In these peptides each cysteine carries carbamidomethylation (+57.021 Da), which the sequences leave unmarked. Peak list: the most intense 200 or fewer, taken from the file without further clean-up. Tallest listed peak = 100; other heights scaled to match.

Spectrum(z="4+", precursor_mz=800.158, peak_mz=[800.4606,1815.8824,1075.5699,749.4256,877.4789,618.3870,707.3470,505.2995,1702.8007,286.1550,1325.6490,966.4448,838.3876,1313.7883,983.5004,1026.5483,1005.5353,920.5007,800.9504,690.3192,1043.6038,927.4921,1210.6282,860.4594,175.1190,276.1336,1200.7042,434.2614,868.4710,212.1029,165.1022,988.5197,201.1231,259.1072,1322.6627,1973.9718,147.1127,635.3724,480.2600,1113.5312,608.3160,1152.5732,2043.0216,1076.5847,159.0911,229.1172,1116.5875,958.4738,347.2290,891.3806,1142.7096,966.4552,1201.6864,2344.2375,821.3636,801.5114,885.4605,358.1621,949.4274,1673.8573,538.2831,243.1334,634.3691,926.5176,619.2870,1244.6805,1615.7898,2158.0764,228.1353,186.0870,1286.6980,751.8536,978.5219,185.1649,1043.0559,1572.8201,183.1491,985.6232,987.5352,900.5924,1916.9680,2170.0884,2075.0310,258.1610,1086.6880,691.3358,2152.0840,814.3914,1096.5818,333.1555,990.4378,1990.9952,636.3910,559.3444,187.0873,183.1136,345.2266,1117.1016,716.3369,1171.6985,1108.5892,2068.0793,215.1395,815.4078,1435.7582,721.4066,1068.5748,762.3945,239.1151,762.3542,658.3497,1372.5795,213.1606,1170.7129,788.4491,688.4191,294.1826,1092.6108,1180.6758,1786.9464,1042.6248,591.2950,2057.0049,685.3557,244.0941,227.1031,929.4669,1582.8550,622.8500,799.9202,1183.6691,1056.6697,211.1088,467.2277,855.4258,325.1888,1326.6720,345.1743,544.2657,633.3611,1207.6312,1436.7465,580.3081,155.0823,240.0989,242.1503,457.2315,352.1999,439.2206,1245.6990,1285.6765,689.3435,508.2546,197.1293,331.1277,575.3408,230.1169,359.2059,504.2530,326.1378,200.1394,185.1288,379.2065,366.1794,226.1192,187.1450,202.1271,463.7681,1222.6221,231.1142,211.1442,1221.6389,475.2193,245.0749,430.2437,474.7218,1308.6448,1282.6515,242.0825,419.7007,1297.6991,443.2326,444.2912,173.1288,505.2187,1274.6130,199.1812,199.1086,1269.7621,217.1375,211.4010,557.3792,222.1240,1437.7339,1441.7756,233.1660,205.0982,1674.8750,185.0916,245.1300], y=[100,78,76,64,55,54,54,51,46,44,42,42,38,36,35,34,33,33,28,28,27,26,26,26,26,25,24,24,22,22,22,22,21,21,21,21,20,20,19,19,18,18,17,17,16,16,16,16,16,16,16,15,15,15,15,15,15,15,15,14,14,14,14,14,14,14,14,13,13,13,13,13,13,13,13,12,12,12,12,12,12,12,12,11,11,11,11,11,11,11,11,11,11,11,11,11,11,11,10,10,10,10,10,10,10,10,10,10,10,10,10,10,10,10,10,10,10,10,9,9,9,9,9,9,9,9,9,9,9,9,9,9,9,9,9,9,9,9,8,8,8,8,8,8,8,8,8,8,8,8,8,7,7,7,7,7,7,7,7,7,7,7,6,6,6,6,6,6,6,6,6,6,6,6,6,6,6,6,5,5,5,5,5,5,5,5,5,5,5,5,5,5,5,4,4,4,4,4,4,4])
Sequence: QLHEQAMQFGQLLTHLDTTQQMIASSLK (99%)
Chemical formula: C138H225N39O44S2 | Share of listed intensity explained: 29% | From protein: Dynactin subunit 2 (Dctn2, A0A9J7F1K3) | Residues: 341-368 | Precursor neutral mass: 3196.603 Da | Stretches of unproven order: Q1-L2, Q5-A6, G10-L12, S26-L27
Labelled peaks:
147.1127 → y1
242.1503 → b2
333.1555 → QFG internal
345.1743 → b6-18^2
347.2290 → y3
352.1999 → LTH internal
366.1794 → HLD internal
379.2065 → b3
419.7007 → b7^2
430.2437 → y8-18^2
434.2614 → y4
467.2277 → THLD internal
474.7218 → b8-18^2
475.2193 → b8-17^2
480.2600 → a4
505.2995 → y5
508.2546 → b4
618.3870 → y6
619.2870 → b5-17
689.3435 → b6-18
690.3192 → b6-17
707.3470 → b6
749.4256 → y7
821.3636 → b7-17
838.3876 → b7
860.4594 → y8-17
877.4789 → y8
885.4605 → y16-17^2
929.4669 → b16-18^2
949.4274 → b8-17
966.4448 → b8
987.5352 → y9-18
988.5197 → y9-17
1005.5353 → y9
1043.0559 → y19^2
1116.5875 → y20^2
1207.6312 → y11
1322.6627 → y12
1435.7582 → y13
1572.8201 → y14
1673.8573 → y15
1674.8750 → y15+i
1786.9464 → y16
1973.9718 → b17-17
1990.9952 → b17
2068.0793 → y19-17

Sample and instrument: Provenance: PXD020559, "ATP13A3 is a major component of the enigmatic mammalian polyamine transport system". This one is from Cricetulus griseus. Enzymatic digestion was performed using trypsin. Instrument: Q Exactive HF. Processing: isotope clusters collapsed and converted to charge 1; other peaks left as measured.